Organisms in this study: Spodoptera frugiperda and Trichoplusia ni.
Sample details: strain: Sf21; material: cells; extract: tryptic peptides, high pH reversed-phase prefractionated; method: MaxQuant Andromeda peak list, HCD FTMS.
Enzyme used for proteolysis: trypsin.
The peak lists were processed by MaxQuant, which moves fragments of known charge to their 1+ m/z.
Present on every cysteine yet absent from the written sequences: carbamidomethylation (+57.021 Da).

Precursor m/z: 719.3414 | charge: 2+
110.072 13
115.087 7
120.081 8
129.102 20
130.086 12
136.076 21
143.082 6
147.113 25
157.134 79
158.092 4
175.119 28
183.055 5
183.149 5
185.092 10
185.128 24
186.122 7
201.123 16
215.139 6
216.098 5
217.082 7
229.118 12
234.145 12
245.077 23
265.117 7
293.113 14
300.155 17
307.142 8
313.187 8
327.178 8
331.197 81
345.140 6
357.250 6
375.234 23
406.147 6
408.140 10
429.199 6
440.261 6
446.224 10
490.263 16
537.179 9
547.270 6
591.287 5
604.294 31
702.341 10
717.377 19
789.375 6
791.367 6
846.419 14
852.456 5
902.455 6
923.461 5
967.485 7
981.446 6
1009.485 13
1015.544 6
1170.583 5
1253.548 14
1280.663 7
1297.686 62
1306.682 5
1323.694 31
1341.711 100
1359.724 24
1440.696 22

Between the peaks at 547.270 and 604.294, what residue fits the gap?
The difference is 57.024, which corresponds to glycine (G), residue mass 57.021.

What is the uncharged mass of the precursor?
1436.668 Da, calculated as (m/z − 1.00728) × 2.

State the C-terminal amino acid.
Lysine, written K.

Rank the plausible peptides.
AIDEYEIGTDPSK
ID confidence: confident
Could also be: none

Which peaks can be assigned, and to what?
129.10 = y1-H2O; 130.09 = y1-NH3; 136.08 = imm(Y); 147.11 = y1; 157.13 = a2; 185.13 = b2; 234.15 = y2; 300.16 = b3; 313.19 = y3-H2O; 331.20 = y3; 408.14 = internal-DEY; 429.20 = b4; 446.22 = y4; 537.18 = internal-DEYE; 547.27 = y5; 604.29 = y6; 717.38 = y7; 846.42 = y8; 1009.49 = y9; 1253.55 = y11

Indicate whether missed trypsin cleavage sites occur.
None.